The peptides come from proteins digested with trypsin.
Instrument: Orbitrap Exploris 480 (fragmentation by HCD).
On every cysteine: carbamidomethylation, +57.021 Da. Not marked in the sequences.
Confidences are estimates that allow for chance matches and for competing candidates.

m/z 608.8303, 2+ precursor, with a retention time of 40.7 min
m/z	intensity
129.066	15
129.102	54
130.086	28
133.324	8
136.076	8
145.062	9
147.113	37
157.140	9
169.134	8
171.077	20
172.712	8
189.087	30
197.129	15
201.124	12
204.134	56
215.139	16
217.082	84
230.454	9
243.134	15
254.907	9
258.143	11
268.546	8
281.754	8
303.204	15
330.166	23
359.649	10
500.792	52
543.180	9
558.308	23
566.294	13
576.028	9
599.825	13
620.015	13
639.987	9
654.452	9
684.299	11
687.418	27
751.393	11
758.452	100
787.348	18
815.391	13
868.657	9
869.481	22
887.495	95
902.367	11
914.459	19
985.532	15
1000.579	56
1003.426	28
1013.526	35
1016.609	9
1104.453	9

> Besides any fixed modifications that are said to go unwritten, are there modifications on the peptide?
No, none to report.

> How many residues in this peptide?
Peptide length = 11 residues.

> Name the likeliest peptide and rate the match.
TDLEAERVVGK (confident)

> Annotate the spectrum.
y1-18 129.102
y1-17 130.086
y1 147.113
a2 189.087
y2 204.134
internal LE-28 215.139
b2 217.082
internal LE 243.134
y3 303.204
b3 330.166
y9^2 500.792
y10^2 558.308
p-18^2 599.825
y6 687.418
y7 758.452
b7 815.391
y8-18 869.481
y8 887.495
b8 914.459
a9 985.532
y9 1000.579
b9 1013.526